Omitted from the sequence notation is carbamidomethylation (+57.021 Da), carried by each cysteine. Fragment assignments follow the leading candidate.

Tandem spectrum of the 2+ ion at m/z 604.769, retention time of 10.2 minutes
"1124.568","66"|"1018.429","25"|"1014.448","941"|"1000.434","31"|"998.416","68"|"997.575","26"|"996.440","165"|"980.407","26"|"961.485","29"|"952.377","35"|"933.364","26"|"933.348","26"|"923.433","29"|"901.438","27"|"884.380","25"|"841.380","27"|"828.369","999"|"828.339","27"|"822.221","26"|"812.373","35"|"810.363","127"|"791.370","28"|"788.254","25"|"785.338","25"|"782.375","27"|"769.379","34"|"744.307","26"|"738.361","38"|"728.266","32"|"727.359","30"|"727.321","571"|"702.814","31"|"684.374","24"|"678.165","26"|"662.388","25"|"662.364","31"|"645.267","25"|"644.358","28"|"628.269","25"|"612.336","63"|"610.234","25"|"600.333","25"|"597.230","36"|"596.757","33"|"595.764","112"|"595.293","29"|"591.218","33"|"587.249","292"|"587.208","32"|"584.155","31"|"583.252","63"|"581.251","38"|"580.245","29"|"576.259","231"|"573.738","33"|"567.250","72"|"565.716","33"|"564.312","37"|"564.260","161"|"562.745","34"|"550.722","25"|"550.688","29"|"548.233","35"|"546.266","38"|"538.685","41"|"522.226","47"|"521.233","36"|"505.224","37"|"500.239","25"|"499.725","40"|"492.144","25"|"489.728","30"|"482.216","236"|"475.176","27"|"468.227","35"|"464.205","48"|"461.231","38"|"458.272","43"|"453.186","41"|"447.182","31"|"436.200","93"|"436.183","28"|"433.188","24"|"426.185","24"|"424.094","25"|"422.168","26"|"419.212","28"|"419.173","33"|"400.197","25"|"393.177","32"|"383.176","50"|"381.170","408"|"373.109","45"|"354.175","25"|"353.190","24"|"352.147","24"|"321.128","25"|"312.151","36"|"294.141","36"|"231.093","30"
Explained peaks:
381.170 b_3
393.177 int TYQ
419.173 y_3-NH3
436.200 y_3
464.205 b_4-H2O
482.216 b_4
564.260 y_4
567.250 y_8-H2O²⁺
576.259 y_8²⁺
595.764 parent-H2O²⁺
645.267 b_5
727.321 y_5
810.363 y_6-H2O
828.369 y_6
933.364 b_7
996.440 y_7-H2O
1014.448 y_7
Potential peptides:
  GHWTYQCTR - 99%
Modified residues: only the fixed ones
Elemental formula: C52H73N17O15S
Calculated mass: 1207.5193 Da
Share of listed intensity explained: 59%
Backbone bonds with an ion: 7 of 8
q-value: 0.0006
Residues the ladder does not order: T8-R9

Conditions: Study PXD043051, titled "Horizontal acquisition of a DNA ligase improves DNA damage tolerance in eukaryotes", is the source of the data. This one is from Adineta vaga. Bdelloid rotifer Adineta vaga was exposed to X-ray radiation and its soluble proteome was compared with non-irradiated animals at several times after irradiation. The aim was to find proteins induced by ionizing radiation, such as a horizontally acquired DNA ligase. The enzyme used for digestion was trypsin. The mass spectrometer used for acquisition was timsTOF Pro.